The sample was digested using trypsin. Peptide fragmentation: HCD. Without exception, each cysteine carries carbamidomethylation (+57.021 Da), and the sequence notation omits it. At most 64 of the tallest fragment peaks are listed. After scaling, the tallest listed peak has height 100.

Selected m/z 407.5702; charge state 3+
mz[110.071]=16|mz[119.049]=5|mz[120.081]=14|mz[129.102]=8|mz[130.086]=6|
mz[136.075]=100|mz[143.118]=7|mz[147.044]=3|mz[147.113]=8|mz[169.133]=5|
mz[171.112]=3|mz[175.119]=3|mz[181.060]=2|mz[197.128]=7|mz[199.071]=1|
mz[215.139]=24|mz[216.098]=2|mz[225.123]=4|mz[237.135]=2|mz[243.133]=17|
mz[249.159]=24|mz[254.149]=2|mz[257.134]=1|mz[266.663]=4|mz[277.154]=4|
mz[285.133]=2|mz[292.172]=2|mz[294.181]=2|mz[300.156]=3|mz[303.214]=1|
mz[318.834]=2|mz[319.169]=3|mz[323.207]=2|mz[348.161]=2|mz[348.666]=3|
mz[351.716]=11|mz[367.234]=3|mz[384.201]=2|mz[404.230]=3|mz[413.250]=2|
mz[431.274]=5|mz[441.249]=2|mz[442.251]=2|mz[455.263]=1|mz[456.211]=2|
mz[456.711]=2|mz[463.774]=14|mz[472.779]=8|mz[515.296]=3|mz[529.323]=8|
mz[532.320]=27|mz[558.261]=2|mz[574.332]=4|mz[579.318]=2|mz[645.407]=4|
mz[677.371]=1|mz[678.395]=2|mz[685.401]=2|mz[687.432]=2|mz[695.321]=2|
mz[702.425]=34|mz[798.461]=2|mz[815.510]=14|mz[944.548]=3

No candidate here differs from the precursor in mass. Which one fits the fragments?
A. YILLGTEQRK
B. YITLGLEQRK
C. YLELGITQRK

C: YLELGITQRK. A count of matched b and y ions gives 7 for A, 7 for B and 14 for C.

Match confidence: very strong, 99%
Ion assignments: 129.102 y1-H2O, 130.086 y1-NH3, 136.075 imm. Y, 143.118 internal LG-CO, 147.113 y1, 171.112 internal LG, 197.128 internal IT-H2O, 215.139 internal IT, 225.123 internal LE-H2O, 243.133 internal LE, 249.159 a2, 266.663 y4^2, 277.154 b2, 300.156 internal ELG, 303.214 y2, 323.207 y5^2, 351.716 y6^2, 431.274 y3, 463.774 y8-H2O^2, 472.779 y8^2, 515.296 y4-NH3, 529.323 y9^2, 532.320 y4, 645.407 y5, 685.401 y6-NH3, 702.425 y6, 815.510 y7, 944.548 y8